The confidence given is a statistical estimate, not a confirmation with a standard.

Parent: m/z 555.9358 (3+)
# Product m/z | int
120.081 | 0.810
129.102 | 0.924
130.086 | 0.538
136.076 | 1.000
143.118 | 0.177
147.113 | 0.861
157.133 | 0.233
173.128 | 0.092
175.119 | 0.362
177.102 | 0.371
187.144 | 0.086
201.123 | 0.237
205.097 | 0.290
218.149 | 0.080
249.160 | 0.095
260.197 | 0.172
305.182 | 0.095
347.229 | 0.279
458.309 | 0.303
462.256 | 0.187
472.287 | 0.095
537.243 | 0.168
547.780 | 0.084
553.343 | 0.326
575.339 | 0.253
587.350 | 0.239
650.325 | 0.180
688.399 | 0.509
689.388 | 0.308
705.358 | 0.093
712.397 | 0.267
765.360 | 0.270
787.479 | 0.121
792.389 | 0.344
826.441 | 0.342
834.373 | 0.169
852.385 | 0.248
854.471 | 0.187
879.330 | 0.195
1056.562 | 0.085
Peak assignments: 136.08 = Imm-Y, 688.40 = y6, 175.12 = y1, 458.31 = y4, 587.35 = y5, 879.33 = b8
Top hit: SANC[Carbamidomethyl]DPYAVTEAIVR (90%)
Molecular formula: C70H112N20O25S | Theoretical neutral mass: 1664.7828 Da | Error: +1.6 ppm | Backbone bonds with an ion: 5 of 14 | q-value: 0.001 | Observed mass: 1664.786 Da | Stretches of unproven order: S1-A8, A12-V14

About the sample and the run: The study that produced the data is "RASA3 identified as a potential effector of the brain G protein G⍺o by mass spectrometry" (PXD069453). Taxonomy: Mus musculus. Experimental condition: material: whole brain lysate immunoprecipitate; treatment: anti-Gαo IP, GTPγS; dose: 100 µM nucleotide; extract: gel plug in-gel tryptic digest. The peptides result from digestion with trypsin. Data were collected with HCD fragmentation on Q Exactive Plus.